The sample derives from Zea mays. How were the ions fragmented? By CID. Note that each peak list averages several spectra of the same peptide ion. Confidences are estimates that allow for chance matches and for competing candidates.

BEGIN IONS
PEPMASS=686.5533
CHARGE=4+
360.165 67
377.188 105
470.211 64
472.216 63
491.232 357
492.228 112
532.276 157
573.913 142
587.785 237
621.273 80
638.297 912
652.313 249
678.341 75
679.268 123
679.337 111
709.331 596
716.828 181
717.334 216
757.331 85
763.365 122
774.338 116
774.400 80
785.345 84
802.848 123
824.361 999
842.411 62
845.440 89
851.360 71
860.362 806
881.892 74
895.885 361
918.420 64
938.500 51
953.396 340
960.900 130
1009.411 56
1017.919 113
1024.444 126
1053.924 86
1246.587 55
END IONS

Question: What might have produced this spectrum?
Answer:
1) GHGFAHRPQSVEEDGDAEDAFNAMR, 99%

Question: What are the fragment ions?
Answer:
- y3-NH3, 360.165
- y3, 377.188
- b5, 470.211
- y4, 491.232
- y4 isotope, 492.228
- b16(3+), 573.913
- b11(2+), 587.785
- y5-NH3, 621.273
- y5, 638.297
- b12(2+), 652.313
- y6, 709.331
- b13(2+), 716.828
- b13(2+) isotope, 717.334
- b7, 763.365
- b14(2+), 774.338
- b15(2+), 802.848
- y7, 824.361
- b8-H2O, 842.411
- b16-H2O(2+), 851.360
- b16(2+), 860.362
- b17(2+), 895.885
- y8, 953.396
- b19-NH3(2+), 1009.411
- b19(2+), 1017.919
- y9, 1024.444